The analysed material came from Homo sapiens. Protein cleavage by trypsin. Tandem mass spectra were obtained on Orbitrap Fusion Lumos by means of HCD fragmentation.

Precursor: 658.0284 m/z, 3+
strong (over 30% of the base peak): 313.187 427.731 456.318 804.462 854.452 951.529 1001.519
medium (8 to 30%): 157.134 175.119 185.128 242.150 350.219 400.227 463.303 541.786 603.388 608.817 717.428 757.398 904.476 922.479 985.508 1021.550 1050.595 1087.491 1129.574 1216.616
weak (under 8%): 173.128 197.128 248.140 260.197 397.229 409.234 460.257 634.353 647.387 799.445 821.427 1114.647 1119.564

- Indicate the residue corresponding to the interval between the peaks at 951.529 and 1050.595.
  The gap equals 99.066 and corresponds to valine (V), which has a residue mass of 99.068.

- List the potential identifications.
  LVHLPSC(+71.04)TVFSNFPVIK
Posterior probability: 0.90

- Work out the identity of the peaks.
  197.128 -> int. PV; 260.197 -> y(2); 350.219 -> b(3); 456.318 -> y(4); 463.303 -> b(4); 603.388 -> y(5); 647.387 -> b(6); 717.428 -> y(6); 804.462 -> y(7); 821.427 -> b(7); 904.476 -> b(8)-H2O; 922.479 -> b(8); 951.529 -> y(8); 1021.550 -> b(9); 1050.595 -> y(9)